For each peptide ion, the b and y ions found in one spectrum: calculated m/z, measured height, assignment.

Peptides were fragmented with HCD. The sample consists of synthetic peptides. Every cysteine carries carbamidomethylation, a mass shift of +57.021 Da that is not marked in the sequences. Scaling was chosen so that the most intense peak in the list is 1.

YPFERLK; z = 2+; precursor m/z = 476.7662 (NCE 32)
147.113 : 0.03 <y1+>
261.123 : 0.04 <b2+>
346.708 : 0.04 <y5++>
395.235 : 1.00 <y6++>
416.298 : 0.04 <y3+>
545.341 : 0.17 <y4+>
692.409 : 0.57 <y5+>
789.462 : 0.35 <y6+>

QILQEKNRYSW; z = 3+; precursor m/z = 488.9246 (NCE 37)
205.097 : 0.57 <y1+>
242.150 : 0.41 <b2+>
292.129 : 0.33 <y2+>
355.234 : 0.05 <b3+>
427.219 : 0.13 <y6++>
455.193 : 0.02 <y3+>
491.741 : 0.10 <y7++>
555.770 : 0.10 <y8++>
611.294 : 0.23 <y4+>
612.312 : 0.31 <y9++>
630.838 : 0.11 <b10++>
725.337 : 1.00 <y5+>
853.432 : 0.51 <y6+>
982.474 : 0.60 <y7+>
1110.533 : 0.16 <y8+>

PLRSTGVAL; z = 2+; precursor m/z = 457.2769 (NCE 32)
132.102 : 0.51 <y1+>
203.139 : 0.44 <y2+>
211.144 : 0.05 <b2+>
306.677 : 0.09 <b6++>
356.211 : 0.08 <b7++>
367.245 : 0.05 <b3+>
391.730 : 0.04 <b8++>
454.277 : 0.04 <b4+>
612.346 : 0.79 <b6+>
703.410 : 0.05 <y7+>
711.415 : 1.00 <b7+>
782.452 : 0.49 <b8+>